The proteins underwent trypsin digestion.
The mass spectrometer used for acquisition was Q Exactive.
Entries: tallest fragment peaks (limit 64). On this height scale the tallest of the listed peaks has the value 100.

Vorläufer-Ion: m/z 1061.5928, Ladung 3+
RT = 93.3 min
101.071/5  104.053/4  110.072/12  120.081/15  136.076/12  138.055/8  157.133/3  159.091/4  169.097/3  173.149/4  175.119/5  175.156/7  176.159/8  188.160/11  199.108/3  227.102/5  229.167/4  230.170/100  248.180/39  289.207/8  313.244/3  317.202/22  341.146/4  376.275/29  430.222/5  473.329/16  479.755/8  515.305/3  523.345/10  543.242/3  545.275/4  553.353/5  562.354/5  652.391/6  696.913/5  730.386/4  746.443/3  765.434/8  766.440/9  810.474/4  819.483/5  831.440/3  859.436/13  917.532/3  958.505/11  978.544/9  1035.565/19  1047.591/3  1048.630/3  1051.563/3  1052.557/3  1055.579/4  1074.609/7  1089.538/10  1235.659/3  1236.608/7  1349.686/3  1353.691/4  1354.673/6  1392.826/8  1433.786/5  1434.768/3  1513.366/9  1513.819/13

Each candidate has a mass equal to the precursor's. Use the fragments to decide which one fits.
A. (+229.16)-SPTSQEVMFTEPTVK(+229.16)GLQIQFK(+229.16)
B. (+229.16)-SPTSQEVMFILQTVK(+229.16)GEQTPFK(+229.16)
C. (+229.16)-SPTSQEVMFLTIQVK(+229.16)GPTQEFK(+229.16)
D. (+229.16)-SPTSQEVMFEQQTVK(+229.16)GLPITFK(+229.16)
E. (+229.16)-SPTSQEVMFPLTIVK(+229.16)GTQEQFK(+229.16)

Answer: C

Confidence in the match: 99%
Identified fragments:
whole tag	230.170
y1	376.275
b1	317.202
y7	1035.565
imm F	120.081
b6	859.436
b7	958.505
b8	1089.538
y2	523.345
y6	978.544
a1	289.207
y8	1392.826
b9	1236.608
b15++	1074.609
y3	652.391
y8++	696.913
y21++	1433.786
imm Q	101.071
p-H2O+++	1055.579
b5	730.386
y10++	810.474
imm M	104.053
y9++	746.443
b10	1349.686
a6	831.440
y12++	917.532
b3	515.305
PTSQE internal	543.242